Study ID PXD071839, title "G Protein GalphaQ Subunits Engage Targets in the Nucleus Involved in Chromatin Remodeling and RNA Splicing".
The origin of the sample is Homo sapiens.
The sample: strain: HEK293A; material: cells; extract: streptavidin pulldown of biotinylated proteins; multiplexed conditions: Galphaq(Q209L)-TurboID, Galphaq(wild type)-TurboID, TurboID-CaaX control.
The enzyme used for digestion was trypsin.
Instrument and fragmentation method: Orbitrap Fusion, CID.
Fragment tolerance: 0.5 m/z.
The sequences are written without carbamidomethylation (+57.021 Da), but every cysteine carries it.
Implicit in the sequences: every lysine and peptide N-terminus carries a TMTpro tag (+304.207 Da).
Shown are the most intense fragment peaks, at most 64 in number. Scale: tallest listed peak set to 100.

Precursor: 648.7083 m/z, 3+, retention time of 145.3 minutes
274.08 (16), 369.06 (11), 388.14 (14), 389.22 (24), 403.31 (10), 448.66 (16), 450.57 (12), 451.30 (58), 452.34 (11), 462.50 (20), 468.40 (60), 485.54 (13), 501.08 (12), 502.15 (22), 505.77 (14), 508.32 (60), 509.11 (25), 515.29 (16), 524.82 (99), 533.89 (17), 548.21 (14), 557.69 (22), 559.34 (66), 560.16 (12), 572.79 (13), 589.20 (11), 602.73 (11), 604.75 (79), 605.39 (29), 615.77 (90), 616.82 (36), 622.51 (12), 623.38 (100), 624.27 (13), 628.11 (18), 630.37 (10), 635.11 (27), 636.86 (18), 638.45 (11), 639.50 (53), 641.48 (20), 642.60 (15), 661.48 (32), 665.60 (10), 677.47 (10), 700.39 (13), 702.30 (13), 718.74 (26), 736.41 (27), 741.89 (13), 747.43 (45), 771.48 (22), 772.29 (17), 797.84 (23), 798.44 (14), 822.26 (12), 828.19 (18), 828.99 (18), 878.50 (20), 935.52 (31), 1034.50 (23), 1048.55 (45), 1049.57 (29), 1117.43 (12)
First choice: LADFALLCLDGK (almost certain)
Chemical formula: C76[13C]14H148N16[15N]4O24S
Error: -0.8 ppm
Share of listed intensity explained: 42%
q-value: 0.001
Source protein: Lactotransferrin (LTF, P02788)
Residues: 587-598
Observed mass: 1943.103 Da
Order taken from the database: L1-L6
Fragment annotation:
m/z 451.30: y1
m/z 452.34: y1 M+1
m/z 468.40: b6 2+
m/z 505.77: y6 2+
m/z 508.32: y2
m/z 524.82: b7 2+
m/z 604.75: b8 2+
m/z 623.38: y3
m/z 624.27: y3 M+1
m/z 661.48: b9 2+
m/z 736.41: y4
m/z 747.43: b11 2+
m/z 935.52: b6
m/z 1048.55: b7
m/z 1049.57: b7 M+1